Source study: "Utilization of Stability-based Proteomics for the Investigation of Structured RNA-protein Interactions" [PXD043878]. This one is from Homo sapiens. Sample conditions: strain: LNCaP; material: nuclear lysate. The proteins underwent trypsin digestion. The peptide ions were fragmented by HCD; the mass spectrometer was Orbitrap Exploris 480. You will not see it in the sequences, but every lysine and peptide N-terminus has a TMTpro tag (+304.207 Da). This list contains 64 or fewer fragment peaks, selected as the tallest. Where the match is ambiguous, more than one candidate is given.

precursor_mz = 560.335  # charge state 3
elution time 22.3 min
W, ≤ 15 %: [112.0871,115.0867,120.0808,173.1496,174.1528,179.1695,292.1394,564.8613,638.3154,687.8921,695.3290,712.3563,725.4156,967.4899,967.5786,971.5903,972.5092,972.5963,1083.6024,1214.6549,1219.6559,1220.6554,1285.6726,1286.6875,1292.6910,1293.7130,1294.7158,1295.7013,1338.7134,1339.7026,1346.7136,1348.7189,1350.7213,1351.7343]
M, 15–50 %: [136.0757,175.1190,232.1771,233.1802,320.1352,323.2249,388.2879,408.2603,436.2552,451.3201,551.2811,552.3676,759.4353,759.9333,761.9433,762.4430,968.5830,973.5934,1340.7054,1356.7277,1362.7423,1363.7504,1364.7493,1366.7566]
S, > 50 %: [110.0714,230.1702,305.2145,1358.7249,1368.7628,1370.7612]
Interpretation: MDSGKTK, very likely, 90%
Theoretical neutral mass: 1677.9905 Da | Backbone bonds with an ion: 6 of 6 | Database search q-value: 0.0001
Fragment assignments:
451.32: y1
552.37: y2
564.86: y5++
436.26: b1
551.28: b2
638.32: b3
695.33: b4
408.26: a1
305.21: intact tag